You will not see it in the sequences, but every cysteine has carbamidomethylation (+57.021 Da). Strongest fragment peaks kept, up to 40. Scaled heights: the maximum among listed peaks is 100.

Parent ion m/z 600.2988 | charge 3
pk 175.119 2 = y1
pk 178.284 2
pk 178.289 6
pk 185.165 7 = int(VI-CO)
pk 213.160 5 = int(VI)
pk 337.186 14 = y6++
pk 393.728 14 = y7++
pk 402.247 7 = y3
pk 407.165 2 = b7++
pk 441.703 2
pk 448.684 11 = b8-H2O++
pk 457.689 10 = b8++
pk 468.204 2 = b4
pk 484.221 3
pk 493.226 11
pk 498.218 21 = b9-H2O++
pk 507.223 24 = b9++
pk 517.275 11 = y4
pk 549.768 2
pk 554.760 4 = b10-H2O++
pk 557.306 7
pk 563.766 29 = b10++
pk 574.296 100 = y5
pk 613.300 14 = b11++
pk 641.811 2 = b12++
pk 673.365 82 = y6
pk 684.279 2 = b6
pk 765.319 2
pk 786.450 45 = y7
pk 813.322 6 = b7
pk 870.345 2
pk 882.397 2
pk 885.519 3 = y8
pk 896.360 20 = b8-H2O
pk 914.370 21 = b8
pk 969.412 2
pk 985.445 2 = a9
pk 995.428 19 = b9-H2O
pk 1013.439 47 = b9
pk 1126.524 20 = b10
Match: MQAHSEETVIVGDNLR
Reliability: very high, 99%
Runners-up: n/a
Calculated monoisotopic mass: 1797.8679 Da
Precursor mass error: +3.7 ppm
Bonds covered: 10 of 15
From protein: Ribonucleotide monophosphatase NagD (nagD, P0AF25)
Position in protein: 189-204
Taxon: Escherichia coli

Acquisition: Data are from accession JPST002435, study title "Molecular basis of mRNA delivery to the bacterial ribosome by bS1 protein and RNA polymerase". Species sampled: Escherichia coli. The sample: fraction: peptide SEC fraction 10. The proteins had been digested by trypsin. Spectra were recorded on Orbitrap Fusion Lumos using HCD fragmentation.